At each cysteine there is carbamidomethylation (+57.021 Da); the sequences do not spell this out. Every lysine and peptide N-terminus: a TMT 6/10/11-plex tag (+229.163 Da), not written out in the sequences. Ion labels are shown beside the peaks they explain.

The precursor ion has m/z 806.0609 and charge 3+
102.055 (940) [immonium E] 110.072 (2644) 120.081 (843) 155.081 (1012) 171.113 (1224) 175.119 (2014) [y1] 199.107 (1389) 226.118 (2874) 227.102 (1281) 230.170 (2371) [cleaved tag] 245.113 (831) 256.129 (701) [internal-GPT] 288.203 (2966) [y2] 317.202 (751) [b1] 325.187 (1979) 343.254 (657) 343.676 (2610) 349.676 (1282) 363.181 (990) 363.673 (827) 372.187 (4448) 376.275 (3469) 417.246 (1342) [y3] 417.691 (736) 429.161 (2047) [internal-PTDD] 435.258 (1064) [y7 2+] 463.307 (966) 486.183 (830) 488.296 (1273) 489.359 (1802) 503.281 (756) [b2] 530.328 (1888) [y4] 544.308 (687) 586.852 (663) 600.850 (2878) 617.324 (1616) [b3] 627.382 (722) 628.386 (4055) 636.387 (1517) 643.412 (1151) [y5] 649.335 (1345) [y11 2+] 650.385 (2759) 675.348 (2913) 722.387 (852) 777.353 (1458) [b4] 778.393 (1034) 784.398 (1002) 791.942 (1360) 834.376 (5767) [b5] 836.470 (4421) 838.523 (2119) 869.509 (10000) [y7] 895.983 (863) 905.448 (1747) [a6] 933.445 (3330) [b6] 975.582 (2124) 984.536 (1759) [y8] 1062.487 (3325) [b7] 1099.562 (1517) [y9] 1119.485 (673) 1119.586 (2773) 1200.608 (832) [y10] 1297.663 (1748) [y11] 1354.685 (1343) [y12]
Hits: {"SWNCGVEGPTDDPEILELR": 0.99}
Molecular formula: C101[13C]4H163N26[15N]O36S; Calculated monoisotopic mass: 2415.1579 Da; Precursor error: +1.2 ppm; Share of listed intensity explained: 44%; Backbone bonds with an ion: 17 of 18; Taxon: Oceanidesulfovibrio marinus; Observed mass: 2415.161 Da; Residues the ladder does not order: P13-E14
Another precursor seems to contribute: LLGDPIHPQVPADPEFSK, 3+, precursor 806.79. Ions: y1 376.275, y2 463.307, b4 628.386, y5 836.470, b6 838.523, b7 975.582, y8 1119.586

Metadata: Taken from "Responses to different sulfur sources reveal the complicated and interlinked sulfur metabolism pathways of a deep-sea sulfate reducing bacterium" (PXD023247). The sample was sourced from Oceanidesulfovibrio marinus. Sample details: run type: fraction series; strain: CS1; material: cells. Protein digestion was performed with trypsin. Run on Q Exactive Plus, fragmented with HCD.